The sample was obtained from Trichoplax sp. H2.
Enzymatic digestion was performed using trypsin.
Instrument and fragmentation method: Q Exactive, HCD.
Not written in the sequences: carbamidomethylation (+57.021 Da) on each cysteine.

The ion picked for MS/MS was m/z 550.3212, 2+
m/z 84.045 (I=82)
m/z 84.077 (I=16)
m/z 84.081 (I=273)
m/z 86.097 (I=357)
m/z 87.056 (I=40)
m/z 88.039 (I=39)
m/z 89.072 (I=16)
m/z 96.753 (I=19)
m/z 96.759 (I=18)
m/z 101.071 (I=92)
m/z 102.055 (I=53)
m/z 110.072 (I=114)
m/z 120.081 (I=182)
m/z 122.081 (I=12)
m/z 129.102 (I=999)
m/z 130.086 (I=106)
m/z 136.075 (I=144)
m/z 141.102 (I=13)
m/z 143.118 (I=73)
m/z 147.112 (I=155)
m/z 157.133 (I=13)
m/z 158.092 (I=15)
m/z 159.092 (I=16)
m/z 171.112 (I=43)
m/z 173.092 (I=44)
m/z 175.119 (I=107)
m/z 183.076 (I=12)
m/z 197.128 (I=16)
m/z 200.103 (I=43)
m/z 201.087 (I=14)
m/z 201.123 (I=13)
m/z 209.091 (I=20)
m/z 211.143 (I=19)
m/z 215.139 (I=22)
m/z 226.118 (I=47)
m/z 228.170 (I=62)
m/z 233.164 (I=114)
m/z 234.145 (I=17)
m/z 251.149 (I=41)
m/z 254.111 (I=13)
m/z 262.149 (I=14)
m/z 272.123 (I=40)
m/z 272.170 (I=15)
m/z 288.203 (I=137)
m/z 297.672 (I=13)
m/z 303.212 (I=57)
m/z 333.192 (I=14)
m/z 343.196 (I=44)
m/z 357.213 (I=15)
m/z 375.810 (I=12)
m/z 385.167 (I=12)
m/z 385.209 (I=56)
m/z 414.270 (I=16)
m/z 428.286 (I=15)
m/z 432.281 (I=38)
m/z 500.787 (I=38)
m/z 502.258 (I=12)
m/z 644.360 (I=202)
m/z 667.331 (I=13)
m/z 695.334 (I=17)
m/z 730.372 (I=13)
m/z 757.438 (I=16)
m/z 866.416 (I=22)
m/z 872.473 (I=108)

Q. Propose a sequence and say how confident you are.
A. VKDIPDATLK
Estimated probability: 99%
Other contenders: n/a

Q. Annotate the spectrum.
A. 147.11 y1; 432.28 y4; 644.36 y6; 757.44 y7; 872.47 y8; 500.79 y9 2+; 228.17 b2; 343.20 b3; 129.10 y1-H2O; 130.09 y1-NH3; 414.27 y4-H2O; 211.14 b2-NH3; 357.21 internal-KDI; 84.08 Imm-K-NH3; 86.10 Imm-L/I; 88.04 Imm-D